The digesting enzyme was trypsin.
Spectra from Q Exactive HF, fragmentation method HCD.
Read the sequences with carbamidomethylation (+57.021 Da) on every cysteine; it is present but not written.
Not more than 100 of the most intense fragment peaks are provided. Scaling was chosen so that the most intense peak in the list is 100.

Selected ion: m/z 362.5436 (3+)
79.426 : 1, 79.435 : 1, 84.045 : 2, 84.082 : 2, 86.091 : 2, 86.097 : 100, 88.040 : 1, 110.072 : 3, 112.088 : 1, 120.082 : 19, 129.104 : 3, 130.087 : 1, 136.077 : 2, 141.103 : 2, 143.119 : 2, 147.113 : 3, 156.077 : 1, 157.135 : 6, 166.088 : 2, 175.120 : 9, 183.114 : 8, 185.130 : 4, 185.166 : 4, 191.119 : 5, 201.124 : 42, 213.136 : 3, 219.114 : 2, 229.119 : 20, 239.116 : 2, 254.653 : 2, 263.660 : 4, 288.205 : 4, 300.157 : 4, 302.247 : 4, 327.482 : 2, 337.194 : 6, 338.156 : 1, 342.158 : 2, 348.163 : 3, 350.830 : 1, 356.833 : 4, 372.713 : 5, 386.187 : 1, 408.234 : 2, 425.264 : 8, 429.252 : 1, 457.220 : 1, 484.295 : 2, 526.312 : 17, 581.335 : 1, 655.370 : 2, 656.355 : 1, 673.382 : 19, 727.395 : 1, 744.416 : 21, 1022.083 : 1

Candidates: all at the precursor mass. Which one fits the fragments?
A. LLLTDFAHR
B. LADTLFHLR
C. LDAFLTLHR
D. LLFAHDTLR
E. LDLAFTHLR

E
Matched b and y ions: 1 for A, 6 for B, 8 for C, 2 for D and 12 for E.

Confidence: 99%
Annotation: 175.120 y1+, 288.205 y2+, 425.264 y3+, 213.136 y3++, 526.312 y4+, 263.660 y4++, 673.382 y5+, 337.194 y5++, 744.416 y6+, 372.713 y6++, 429.252 y7++, 229.119 b2+, 408.234 y3-NH3+, 254.653 y4-H2O++, 655.370 y5-H2O+, 656.355 y5-NH3+, 727.395 y6-NH3+, 201.124 a2+, 157.135 internal-LA-CO, 185.130 internal-LA, 191.119 internal-AF-CO, 219.114 internal-AF, 239.116 internal-TH, 300.157 internal-DLA, 386.187 internal-FTH, 457.220 internal-AFTH, 86.097 L/I immonium, 88.040 D immonium, 110.072 H immonium, 112.088 R-NH3 immonium, 120.082 F immonium